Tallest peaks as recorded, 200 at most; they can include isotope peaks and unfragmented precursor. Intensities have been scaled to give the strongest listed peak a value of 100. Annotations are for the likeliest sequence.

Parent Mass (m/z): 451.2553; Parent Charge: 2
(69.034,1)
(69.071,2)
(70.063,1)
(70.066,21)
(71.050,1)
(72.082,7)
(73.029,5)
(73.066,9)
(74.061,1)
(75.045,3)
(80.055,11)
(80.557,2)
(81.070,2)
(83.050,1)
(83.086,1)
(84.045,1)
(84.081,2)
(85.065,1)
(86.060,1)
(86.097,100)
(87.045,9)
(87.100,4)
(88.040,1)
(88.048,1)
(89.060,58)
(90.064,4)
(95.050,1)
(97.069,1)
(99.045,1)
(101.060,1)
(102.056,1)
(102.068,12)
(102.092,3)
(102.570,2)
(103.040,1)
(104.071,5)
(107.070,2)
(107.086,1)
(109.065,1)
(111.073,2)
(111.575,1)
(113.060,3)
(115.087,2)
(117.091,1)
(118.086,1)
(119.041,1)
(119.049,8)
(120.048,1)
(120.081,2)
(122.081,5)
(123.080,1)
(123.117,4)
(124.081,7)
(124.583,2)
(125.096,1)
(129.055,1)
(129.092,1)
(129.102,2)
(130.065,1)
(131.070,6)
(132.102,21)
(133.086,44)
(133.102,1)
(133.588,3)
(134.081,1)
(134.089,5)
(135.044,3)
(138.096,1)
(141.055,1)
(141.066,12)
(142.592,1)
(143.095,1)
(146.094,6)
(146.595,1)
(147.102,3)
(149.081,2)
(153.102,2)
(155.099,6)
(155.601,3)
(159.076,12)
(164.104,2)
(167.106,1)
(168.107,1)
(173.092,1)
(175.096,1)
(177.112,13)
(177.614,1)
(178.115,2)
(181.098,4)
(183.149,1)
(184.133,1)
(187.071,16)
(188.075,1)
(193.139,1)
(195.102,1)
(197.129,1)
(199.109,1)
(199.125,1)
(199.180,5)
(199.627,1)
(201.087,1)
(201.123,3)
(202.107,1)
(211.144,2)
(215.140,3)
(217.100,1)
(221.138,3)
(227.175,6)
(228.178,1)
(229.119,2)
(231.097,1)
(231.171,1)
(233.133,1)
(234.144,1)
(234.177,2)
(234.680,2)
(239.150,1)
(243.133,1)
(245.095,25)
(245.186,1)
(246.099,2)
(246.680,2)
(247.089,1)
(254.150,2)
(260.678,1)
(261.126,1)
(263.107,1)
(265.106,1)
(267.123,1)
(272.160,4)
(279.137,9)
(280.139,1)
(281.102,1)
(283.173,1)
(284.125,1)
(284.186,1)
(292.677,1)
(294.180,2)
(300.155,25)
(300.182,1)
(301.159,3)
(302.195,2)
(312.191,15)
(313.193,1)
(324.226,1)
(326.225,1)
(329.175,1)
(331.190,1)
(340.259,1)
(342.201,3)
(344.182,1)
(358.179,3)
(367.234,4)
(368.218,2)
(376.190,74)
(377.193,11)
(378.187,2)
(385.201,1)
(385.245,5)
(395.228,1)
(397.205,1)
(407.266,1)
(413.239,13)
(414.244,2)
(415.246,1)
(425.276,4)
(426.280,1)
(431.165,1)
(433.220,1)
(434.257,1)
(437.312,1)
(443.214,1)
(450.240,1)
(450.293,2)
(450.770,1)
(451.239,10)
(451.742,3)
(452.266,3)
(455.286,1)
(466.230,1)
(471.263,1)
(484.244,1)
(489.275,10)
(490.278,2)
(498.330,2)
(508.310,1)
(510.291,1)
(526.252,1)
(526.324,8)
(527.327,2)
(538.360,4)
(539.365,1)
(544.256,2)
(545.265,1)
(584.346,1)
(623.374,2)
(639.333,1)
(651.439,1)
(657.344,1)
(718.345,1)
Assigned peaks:
70.066	immonium P
86.097	immonium L/I
87.100	immonium L/I M+1
88.040	immonium D
132.102	y_1+
159.076	a_2+
183.149	int. LP-CO
187.071	b_2+
188.075	b_2+ M+1
199.180	int. II-CO
201.123	int. DI-CO
211.144	int. LP
215.140	y_2-CH4SO+
217.100	int. PM[Oxidation]-CO
227.175	int. II
228.178	int. II M+1
229.119	int. DI
245.095	int. PM[Oxidation]
246.099	int. PM[Oxidation] M+1
261.126	y_2-H2O+
272.160	a_3+
279.137	y_2+
280.139	y_2+ M+1
300.155	b_3+
301.159	b_3+ M+1
312.191	y_3-CH4SO+
313.193	y_3-CH4SO+ M+1
324.226	int. ILP
340.259	int. IIL
342.201	int. DII
358.179	y_3-H2O+
376.190	y_3+
377.193	y_3+ M+1
385.245	a_4+
395.228	b_4-H2O+
413.239	b_4+
414.244	b_4+ M+1
415.246	b_4+ M+2
425.276	y_4-CH4SO+
426.280	y_4-CH4SO+ M+1
437.312	int. IILP
455.286	int. DIIL
471.263	y_4-H2O+
489.275	y_4+
490.278	y_4+ M+1
498.330	a_5+
508.310	b_5-H2O+
526.324	b_5+
527.327	b_5+ M+1
538.360	y_5-CH4SO+
539.365	y_5-CH4SO+ M+1
623.374	b_6+
651.439	y_6-CH4SO+
Ranked matches:
1) ADIILPM[Oxidation]L (confidence 0.99)
Elemental formula: C41H72N8O12S
Explained intensity: 53%
Cleavages seen: 6 of 7
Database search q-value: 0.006
Order not shown by the fragments: A1-D2

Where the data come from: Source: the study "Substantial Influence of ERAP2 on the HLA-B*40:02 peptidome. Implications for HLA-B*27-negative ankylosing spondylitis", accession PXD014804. The biological material was derived from Homo sapiens. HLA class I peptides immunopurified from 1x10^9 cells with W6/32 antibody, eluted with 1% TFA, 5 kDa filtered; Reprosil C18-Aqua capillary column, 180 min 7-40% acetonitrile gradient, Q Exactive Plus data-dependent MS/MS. Sample conditions: strain: HMy2.C1R transfected with HLA-B*40:02; material: B lymphoblastoid cells; extract: HLA class I-bound peptides (W6/32 immunoaffinity, acid elution). Was there a digestion step? No, the peptides were measured without protease treatment. Ion dissociation was performed by HCD.